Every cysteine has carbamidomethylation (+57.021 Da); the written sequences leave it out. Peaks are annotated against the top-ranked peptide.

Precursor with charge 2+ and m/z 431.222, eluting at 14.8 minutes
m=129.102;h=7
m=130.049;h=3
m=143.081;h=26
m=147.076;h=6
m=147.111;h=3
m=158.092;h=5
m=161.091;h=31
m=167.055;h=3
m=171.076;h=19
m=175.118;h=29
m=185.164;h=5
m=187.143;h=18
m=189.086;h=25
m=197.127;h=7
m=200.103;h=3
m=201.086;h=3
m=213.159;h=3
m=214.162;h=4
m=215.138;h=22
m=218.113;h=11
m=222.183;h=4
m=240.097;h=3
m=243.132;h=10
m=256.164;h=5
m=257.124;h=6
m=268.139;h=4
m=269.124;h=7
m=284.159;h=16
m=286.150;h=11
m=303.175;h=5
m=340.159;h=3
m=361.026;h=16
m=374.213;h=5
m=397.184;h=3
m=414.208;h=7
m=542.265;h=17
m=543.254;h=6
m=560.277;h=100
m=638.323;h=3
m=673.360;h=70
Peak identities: 175.118: y1 +R | 303.175: y2 +Q | 374.213: y3 +A | 560.277: y5 +EG | 673.360: y6 +L | 189.086: b2 +ST | 158.092: y1-NH3 | 286.150: y2-NH3 | 414.208: y4-NH3 | 542.265: y5-H2O | 543.254: y5-NH3 | 171.076: b2-H2O | 284.159: b3-H2O | 161.091: a2 | 187.143: internal TL-CO | 197.127: internal TL-H2O | 200.103: internal AQ | 215.138: internal TL | 243.132: internal LE | 257.124: internal GAQ
Suggested sequence: STLEGAQR
Probability correct: 99%
Next best: nothing close
Molecular formula: C34H60N12O14 | Monoisotopic mass: 860.4352 Da | Intensity explained: 77% | Cleavages seen: 5 of 7 | Source protein: Proteasome adapter and scaffold protein ECM29 (Ecpas, Q6PDI5) | Species: Mus musculus | Precursor neutral mass: 860.429 Da | Order taken from the database: S1-T2, E4-G5

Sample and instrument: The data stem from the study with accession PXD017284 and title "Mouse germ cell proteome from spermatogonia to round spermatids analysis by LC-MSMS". This sample is of Mus musculus origin. The peptides come from proteins digested with trypsin. The mass spectrometer used was Q Exactive HF, with HCD as the fragmentation method.